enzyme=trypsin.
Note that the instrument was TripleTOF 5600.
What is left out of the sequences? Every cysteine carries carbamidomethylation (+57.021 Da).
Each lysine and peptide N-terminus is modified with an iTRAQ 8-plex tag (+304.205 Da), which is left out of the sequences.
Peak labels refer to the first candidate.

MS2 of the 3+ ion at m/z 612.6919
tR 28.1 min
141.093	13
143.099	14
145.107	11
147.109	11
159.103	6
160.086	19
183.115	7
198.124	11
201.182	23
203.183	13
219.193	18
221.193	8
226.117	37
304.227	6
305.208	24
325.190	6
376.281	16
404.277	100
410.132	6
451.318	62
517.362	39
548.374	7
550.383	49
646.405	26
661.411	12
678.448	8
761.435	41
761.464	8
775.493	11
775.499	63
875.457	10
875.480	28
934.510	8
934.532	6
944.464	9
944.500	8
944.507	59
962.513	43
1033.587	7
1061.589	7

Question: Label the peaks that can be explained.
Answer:
404.277 → b1
775.499 → y4
451.318 → y1
550.383 → y2
962.513 → b6
761.435 → b4
517.362 → b2
226.117 → internal-PQ
875.480 → b5
646.405 → b3
376.281 → a1
661.411 → y3-NH3
198.124 → internal-PQ-CO
934.510 → a6
678.448 → y3
944.500 → b6-H2O
1061.589 → b7
1033.587 → a7
325.190 → internal-VPQ

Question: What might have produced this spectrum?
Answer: VLEDNSVPQVK
Estimated probability: 99%

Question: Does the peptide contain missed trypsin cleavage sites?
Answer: No missed cleavages.

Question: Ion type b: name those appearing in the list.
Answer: b1, b2, b3, b4, b5, b6 and b7.

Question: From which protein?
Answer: Pyruvate dehydrogenase E1 component subunit beta, mitochondrial (Pdhb, Q9D051), residues 337 to 347.